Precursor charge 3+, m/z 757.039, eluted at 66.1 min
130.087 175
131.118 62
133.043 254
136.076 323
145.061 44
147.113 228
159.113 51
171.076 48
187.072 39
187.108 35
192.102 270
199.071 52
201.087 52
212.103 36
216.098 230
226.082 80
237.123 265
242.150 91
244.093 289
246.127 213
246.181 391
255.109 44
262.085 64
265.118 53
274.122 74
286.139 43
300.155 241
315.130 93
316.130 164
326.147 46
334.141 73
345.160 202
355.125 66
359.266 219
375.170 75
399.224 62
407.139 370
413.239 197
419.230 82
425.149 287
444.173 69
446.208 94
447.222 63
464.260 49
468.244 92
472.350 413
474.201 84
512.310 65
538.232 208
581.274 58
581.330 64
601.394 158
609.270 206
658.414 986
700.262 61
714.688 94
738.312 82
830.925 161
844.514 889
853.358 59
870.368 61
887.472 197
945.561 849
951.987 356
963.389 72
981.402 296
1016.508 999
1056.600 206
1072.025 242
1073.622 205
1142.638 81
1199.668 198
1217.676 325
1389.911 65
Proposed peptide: YTC(cam)LAENEAGSQTSVGELIVK
Confidence: 99%
Other candidates: nothing close
Modified residues: carbamidomethylation on C3; Elemental formula: C96H157N25O36S; Monoisotopic mass: 2268.0944 Da; Cleavages seen: 16 of 20; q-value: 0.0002; Measured neutral mass: 2268.095 Da; Residues the ladder does not order: Y1-T2, N7-E8, G10-S11, S14-V15
Fragment ions: 658.414 y6; 844.514 y8; 945.561 y9; 472.350 y4; 246.181 y2; 407.139 b3-H2O; 1217.676 y12; 136.076 immonium Y; 981.402 b8; 244.093 int. EN; 425.149 b3; 237.123 a2; 133.043 immonium C(cam); 300.155 int. GEL; 216.098 int. SQ; 147.113 y1; 359.266 y3; 246.127 int. C(cam)L-CO; 538.232 b4; 1056.600 y10-NH3; 609.270 b5; 1073.622 y10; 345.160 int. C(cam)LA; 1199.668 y12-H2O; 413.239 int. GELI; 130.087 y1-NH3; 830.925 y16^2; 601.394 y5; 446.208 int. TC(cam)LA; 315.130 int. AEN; 474.201 int. C(cam)LAE; 738.312 b6; 1142.638 y11-H2O; 226.082 int. EN-H2O; 375.170 int. TC(cam)L; 274.122 int. C(cam)L; 963.389 b8-H2O; 444.173 int. AENE; 262.085 int. TC(cam); 399.224 int. VGEL; 581.274 a5; 265.118 b2; 201.087 int. AE; 159.113 int. SV-CO; 145.061 int. GS; 286.139 int. VGE; 187.072 int. GE; 187.108 int. SV

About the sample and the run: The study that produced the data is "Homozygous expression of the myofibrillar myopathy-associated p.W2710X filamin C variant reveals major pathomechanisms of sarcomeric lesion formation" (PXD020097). Sample: Mus musculus. Sample details: material: soleus muscle fiber sarcoplasm, laser-microdissected; extract: tryptic digest. enzyme=trypsin. Run on Q Exactive.